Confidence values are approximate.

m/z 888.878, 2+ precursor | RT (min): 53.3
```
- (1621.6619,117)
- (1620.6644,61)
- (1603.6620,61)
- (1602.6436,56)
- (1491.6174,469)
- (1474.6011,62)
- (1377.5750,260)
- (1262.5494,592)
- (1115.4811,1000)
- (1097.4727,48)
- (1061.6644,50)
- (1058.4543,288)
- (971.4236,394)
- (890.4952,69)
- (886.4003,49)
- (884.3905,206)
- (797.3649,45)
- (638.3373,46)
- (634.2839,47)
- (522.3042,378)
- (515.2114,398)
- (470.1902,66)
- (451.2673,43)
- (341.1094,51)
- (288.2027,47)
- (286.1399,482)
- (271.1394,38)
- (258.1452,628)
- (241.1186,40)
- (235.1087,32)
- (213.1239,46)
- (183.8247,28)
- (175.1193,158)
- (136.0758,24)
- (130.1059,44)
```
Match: (+57.02)-VENDFGSSSC(+57.02)DAYLR (prob. 0.75); alternatively VE(+57.02)NDFGSSSC(+57.02)DAYLR (prob. 0.05)
Precursor neutral mass: 1775.741 Da
Explained peaks (first sequence): immonium Y (136.0758); y1 (175.1193); internal AY (235.1087); a2 (258.1452); b2 (286.1399); y2 (288.2027); y3 (451.2673); b4 (515.2114); y4 (522.3042); y6 (797.3649); y7 (884.3905); y8 (971.4236); y9 (1058.4543); y10-H2O (1097.4727); y10 (1115.4811); y11 (1262.5494); y12 (1377.5750); y13-NH3 (1474.6011); y13 (1491.6174); b14 (1602.6436); y14 (1620.6644); y14 M+1 (1621.6619)

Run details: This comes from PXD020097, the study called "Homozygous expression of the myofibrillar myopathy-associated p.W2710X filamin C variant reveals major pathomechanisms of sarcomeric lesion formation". The sample was prepared from Mus musculus. Conditions of this sample: material: soleus muscle fiber sarcoplasm, laser-microdissected; extract: tryptic digest. Enzymatic digestion was performed using trypsin. Spectrometer: Q Exactive.